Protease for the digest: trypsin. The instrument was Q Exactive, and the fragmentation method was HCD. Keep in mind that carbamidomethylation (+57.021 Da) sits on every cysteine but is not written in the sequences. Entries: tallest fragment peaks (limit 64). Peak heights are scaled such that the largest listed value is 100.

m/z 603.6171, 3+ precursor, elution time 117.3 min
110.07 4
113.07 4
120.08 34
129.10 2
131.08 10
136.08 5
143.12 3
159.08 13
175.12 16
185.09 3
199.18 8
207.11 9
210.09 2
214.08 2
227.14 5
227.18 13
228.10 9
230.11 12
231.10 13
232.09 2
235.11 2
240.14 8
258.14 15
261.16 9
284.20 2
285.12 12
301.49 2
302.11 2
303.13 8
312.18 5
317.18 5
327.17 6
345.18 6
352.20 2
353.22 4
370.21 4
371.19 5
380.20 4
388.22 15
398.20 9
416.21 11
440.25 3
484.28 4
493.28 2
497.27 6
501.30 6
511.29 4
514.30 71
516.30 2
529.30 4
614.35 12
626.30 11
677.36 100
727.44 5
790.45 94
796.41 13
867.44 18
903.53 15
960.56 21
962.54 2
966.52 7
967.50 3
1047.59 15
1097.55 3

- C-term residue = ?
  Arginine [R].

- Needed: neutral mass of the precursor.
  1807.829 Da, where the mass equals 3 times (m/z − 1.00728).

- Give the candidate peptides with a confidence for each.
  FSSAGDFMVAGIGQEHR
Confidence: 0.99

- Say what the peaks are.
  110.07 [imm H] | 120.08 [imm F] | 175.12 [y1] | 207.11 [a2] | 235.11 [b2] | 312.18 [y2] | 626.30 [y5] | 796.41 [y7] | 867.44 [y8] | 966.52 [y9] | 1097.55 [y10]
Probable second peptide in the scan: ASSGLLYPLER (2+, m/z 603.33): 159.08 [b2] | 303.13 [b4] | 416.21 [b5] | 514.30 [y4] | 529.30 [b6] | 677.36 [y5] | 790.45 [y6] | 903.53 [y7] | 960.56 [y8] | 1047.59 [y9]